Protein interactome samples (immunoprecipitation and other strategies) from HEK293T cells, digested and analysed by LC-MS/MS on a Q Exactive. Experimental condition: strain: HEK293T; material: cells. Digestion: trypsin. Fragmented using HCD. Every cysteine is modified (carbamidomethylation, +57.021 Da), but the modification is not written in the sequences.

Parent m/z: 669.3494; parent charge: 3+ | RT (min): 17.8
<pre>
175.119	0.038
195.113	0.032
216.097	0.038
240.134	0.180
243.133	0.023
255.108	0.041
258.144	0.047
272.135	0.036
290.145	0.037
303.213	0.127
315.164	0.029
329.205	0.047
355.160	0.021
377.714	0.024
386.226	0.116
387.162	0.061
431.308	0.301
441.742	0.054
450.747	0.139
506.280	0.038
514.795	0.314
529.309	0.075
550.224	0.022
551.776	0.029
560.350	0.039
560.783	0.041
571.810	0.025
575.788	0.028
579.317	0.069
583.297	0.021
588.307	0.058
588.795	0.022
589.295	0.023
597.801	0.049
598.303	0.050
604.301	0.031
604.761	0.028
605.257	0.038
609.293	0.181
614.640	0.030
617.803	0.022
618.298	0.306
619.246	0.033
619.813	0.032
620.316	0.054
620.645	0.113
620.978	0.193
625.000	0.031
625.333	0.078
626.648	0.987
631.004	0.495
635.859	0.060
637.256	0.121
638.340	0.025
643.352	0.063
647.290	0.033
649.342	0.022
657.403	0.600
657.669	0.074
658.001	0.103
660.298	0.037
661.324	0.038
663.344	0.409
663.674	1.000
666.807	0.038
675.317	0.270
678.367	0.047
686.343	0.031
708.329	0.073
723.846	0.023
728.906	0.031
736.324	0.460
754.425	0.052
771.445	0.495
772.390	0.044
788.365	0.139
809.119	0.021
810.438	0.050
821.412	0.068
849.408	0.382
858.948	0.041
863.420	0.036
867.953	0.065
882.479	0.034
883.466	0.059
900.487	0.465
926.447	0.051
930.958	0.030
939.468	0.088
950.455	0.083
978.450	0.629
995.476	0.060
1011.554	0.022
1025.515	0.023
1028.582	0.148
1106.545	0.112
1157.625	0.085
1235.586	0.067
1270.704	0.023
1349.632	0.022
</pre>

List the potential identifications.
DRDYSVLEKENPEKRK
Estimated probability: 0.99

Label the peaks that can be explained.
663.674  precursor-NH3+++
978.450  b8
657.403  y5
771.445  y6
631.004  y15+++
900.487  y7
736.324  b6
663.344  precursor-H2O+++
849.408  b7
514.795  y8++
618.298  b10++
431.308  y3
675.317  b11++
609.293  b10-H2O++
240.134  internal EK-H2O
1028.582  y8
788.365  b13++
450.747  y7++
303.213  y2
637.256  b5
386.226  y6++
1106.545  b9
1157.625  y9
950.455  a8
708.329  a6
579.317  y9++
821.412  a7
1235.586  b10
867.953  y14++
387.162  b3
635.859  y10++
883.466  y7-NH3
441.742  y7-H2O++
754.425  y6-NH3
810.438  y13++
329.205  y5++
258.144  internal EK
255.108  b2-NH3
858.948  y14-H2O++
560.350  y4
666.807  b11-NH3++
506.280  y8-NH3++
272.135  b2
882.479  y7-H2O
619.246  b5-H2O
728.906  y12++
377.714  y6-NH3++
1270.704  y10
723.846  b12++
243.133  internal LE
1011.554  y8-NH3
550.224  b4
1349.632  b11